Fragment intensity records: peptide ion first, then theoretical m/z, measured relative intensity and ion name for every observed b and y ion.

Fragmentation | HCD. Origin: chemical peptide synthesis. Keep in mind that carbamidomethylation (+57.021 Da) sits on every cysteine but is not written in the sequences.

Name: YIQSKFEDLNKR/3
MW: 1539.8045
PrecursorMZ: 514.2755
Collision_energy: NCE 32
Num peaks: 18
175.119 531 y1
265.674 94 y4²⁺
277.155 250 b2
303.214 94 y2
323.188 62 y5²⁺
405.213 62 b3
417.257 281 y3
461.243 125 y7²⁺
525.291 437 y8²⁺
530.341 531 y4
568.807 843 y9²⁺
632.836 968 y10²⁺
645.368 500 y5
689.378 687 y11²⁺
774.410 656 y6
921.479 999 y7
1049.574 156 y8
1136.606 156 y9

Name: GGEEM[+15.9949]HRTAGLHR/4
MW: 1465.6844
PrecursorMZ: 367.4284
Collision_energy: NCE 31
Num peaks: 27
115.050 340 b2
156.593 230 y2²⁺
175.119 999 y1
213.135 60 y3²⁺
241.645 90 y4²⁺
244.093 30 b3
270.828 90 y7³⁺
277.164 30 y5²⁺
312.178 500 y2
316.514 420 y8³⁺
327.688 50 y6²⁺
365.526 120 y9³⁺
373.135 20 b4
405.738 619 y7²⁺
407.169 30 b7²⁺
408.540 150 y10³⁺
425.262 100 y3
451.554 60 y11³⁺
470.562 60 y12³⁺
474.268 969 y8²⁺
482.283 629 y4
493.211 50 b9²⁺
521.722 40 b10²⁺
547.785 140 y9²⁺
553.320 220 y5
612.307 130 y10²⁺
654.368 240 y6

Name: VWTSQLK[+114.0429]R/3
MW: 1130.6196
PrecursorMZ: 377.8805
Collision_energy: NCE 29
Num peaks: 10
175.119 649 y1
286.155 450 b2
373.219 100 y5²⁺
387.203 80 b3
417.257 749 y2
423.743 40 y6²⁺
530.341 919 y3
658.399 589 y4
745.432 999 y5
846.479 490 y6

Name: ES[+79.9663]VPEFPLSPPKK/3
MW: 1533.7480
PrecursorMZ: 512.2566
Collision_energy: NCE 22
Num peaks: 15
147.113 20 y1
235.160 20 y4²⁺
278.676 20 y5²⁺
383.745 240 y7²⁺
457.279 60 y8²⁺
469.313 80 y4
521.800 30 y9²⁺
556.345 130 y5
570.327 999 y10²⁺
619.861 20 y11²⁺
622.212 50 b5
669.429 40 y6
766.482 90 y7
769.280 50 b6
913.551 20 y8

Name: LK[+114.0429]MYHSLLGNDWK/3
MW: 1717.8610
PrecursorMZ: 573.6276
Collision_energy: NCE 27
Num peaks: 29
147.113 220 y1
333.192 999 y2
356.229 170 b2
394.200 370 b5²⁺
437.716 460 b6²⁺
448.219 40 y3
487.270 50 b3
494.258 240 b7²⁺
535.275 210 y9²⁺
550.800 360 b8²⁺
562.262 70 y4
579.310 100 b9²⁺
616.807 120 y10²⁺
619.283 609 y5
636.332 70 b10²⁺
650.333 100 b4
682.327 629 y11²⁺
693.845 569 b11²⁺
732.367 809 y6
786.885 40 b12²⁺
787.392 160 b5
803.396 659 y12²⁺
845.452 350 y7
874.424 70 b6
932.484 450 y8
987.508 170 b7
1069.542 50 y9
1100.592 60 b8
1386.683 50 b11

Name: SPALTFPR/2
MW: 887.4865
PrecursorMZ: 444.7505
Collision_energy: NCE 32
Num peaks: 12
175.119 350 y1
185.092 500 b2
256.129 519 b3
272.172 180 y2
369.213 50 b4
401.235 320 y7²⁺
419.240 220 y3
520.288 949 y4
633.372 809 y5
704.409 999 y6
714.382 40 b7
801.462 50 y7

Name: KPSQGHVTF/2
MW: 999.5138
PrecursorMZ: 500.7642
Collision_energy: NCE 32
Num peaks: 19
166.086 290 y1
221.126 50 b4²⁺
226.155 120 b2
267.134 819 y2
318.167 779 b6²⁺
366.202 40 y3
367.701 390 b7²⁺
418.225 609 b8²⁺
436.717 100 y8²⁺
441.246 20 b4
498.267 60 b5
503.261 50 y4
560.283 50 y5
635.326 999 b6
688.341 30 y6
734.394 539 b7
775.373 130 y7
835.442 40 b8
872.426 380 y8

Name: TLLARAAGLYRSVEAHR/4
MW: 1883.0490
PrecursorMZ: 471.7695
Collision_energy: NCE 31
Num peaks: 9
175.119 50 y1
215.139 50 b2
383.215 20 y3
519.618 130 y14³⁺
557.313 999 y15³⁺
594.318 20 y10²⁺
595.008 190 y16³⁺
665.355 20 y12²⁺
698.358 20 y6